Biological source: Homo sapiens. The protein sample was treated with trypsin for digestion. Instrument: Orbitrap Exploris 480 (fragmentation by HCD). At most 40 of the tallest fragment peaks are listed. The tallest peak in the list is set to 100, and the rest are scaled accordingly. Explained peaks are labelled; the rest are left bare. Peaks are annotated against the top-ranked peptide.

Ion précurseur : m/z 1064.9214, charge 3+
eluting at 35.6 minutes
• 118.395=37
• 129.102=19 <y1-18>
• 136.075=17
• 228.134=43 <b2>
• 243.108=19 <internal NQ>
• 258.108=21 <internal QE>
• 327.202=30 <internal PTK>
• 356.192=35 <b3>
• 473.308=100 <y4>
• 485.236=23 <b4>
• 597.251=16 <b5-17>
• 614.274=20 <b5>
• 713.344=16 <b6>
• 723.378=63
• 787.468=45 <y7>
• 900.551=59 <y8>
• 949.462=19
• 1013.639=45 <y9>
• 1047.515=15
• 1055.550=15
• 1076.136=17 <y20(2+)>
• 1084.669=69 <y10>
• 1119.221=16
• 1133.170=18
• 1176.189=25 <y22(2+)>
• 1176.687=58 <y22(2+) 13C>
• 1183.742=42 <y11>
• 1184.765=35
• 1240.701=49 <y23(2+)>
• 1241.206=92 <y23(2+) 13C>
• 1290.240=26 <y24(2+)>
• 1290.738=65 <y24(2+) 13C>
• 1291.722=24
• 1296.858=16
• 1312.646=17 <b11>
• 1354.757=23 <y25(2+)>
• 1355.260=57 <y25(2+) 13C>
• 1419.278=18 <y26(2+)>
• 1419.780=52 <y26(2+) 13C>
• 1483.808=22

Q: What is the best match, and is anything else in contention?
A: LNQEEVESLNRPITGSEIVAIINSLPTKK
Est. probability: 99%

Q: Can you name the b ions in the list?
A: b2, b3, b4, b5, b6 and b11.